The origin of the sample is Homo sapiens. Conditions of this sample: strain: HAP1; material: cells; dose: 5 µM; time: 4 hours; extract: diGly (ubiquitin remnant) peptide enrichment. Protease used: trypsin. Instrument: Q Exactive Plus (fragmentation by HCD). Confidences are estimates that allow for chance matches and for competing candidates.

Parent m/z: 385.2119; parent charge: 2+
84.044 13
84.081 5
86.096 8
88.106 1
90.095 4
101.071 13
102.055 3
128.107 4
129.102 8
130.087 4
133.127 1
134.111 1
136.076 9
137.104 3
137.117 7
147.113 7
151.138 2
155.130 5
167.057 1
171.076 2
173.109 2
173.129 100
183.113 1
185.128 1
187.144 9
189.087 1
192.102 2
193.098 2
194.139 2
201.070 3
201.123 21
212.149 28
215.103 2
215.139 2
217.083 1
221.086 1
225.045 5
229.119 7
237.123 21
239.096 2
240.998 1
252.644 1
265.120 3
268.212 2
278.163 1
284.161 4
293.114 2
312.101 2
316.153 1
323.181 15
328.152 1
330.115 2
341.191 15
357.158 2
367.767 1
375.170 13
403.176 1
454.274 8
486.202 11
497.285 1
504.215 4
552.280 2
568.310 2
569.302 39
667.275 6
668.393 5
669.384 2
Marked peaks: 155.130 y1 +K[+8.0142], 212.149 y2 +G, 341.191 y3 +E, 454.274 y4 +I, 569.302 y5 +D, 201.123 b2 +TV, 316.153 b3 +D, 137.117 y1-H2O, 194.139 y2-H2O, 323.181 y3-H2O, 552.280 y5-NH3, 183.113 b2-H2O, 173.129 a2, 215.103 VD internal, 229.119 DI internal, 84.044 E-H2O immonium, 86.096 L/I immonium, 102.055 E immonium
Suggested sequence: TVDIEGK[+8.0142] [80%]; or TVDLEGK[+8.0142] [20%]
Measured neutral mass: 768.409 Da